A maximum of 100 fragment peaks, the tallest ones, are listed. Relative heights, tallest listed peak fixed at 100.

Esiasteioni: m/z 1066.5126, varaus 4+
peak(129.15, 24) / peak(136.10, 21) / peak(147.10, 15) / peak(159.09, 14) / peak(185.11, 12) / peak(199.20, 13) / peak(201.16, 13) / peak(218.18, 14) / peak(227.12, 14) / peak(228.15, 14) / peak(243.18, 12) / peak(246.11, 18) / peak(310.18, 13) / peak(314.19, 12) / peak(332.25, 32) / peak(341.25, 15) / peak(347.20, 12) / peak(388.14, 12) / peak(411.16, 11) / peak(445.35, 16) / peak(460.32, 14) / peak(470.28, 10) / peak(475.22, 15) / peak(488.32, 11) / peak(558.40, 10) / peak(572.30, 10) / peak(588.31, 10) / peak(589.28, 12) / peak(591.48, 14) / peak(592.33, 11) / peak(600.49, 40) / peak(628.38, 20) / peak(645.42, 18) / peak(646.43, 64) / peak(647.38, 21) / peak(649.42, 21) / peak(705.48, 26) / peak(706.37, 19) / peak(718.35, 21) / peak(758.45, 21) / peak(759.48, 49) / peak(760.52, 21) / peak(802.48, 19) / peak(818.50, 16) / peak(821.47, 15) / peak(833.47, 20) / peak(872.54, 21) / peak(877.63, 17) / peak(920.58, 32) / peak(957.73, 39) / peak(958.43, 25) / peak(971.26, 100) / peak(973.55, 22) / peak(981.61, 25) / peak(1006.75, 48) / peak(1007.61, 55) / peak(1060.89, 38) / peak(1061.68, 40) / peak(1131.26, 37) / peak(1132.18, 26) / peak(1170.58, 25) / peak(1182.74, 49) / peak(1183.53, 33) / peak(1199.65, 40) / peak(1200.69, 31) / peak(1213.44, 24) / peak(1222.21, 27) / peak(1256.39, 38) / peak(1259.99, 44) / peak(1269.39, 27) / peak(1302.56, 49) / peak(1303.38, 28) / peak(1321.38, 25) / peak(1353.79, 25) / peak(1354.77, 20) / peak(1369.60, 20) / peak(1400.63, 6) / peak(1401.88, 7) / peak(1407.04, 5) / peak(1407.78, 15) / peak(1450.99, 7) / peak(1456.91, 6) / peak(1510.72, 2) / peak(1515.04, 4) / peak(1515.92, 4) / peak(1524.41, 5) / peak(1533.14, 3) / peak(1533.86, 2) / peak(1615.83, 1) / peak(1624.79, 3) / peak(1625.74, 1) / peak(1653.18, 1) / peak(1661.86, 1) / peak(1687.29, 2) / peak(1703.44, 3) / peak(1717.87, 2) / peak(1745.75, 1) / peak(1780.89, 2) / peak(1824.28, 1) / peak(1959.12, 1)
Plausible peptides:
  TGSIEDDPEYKQFLESYSLEEEKTSASPETLLGEIEAK - 0.99
Modifications: none
Calculated monoisotopic mass: 4262.0166 Da
Precursor error: +1.1 ppm
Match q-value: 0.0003
Residues the ladder does not order: T1-G2, P8-K11, L14-E15, S18-S27, P28-E29
Identified fragments: [(147.10, "y1"), (218.18, "y2"), (347.20, "y3"), (460.32, "y4"), (589.28, "y5"), (646.43, "y6"), (759.48, "y7"), (872.54, "y8"), (973.55, "y9"), (1199.65, "y11"), (600.49, "y11++"), (1131.26, "y21++"), (1256.39, "y23++"), (1450.99, "y26++"), (1515.04, "y27++"), (1182.74, "y31+++"), (1302.56, "y34+++"), (159.09, "b2"), (246.11, "b3"), (488.32, "b5"), (718.35, "b7"), (1510.72, "b13"), (920.58, "b16++"), (1533.14, "b27++"), (129.15, "y1-H2O"), (201.16, "y2-NH3"), (572.30, "y5-NH3"), (628.38, "y6-H2O"), (341.25, "b4-H2O"), (470.28, "b5-H2O"), (1222.21, "b21-H2O++"), (136.10, "imm(Y)"), (647.38, "y6 isotope"), (760.52, "y7 isotope"), (1200.69, "y11 isotope")]

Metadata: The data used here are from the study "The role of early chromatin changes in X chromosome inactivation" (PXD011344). Biological source: Mus musculus. Conditions of this sample: strain: TX1072 female embryonic stem cell line or derived clone; material: embryonic stem cell nuclear extract; extract: anti-FLAG immunoprecipitation, on-bead digest. The peptides result from digestion with trypsin. Setup: Orbitrap Fusion, HCD. Fragment m/z values are accurate only to about 0.5.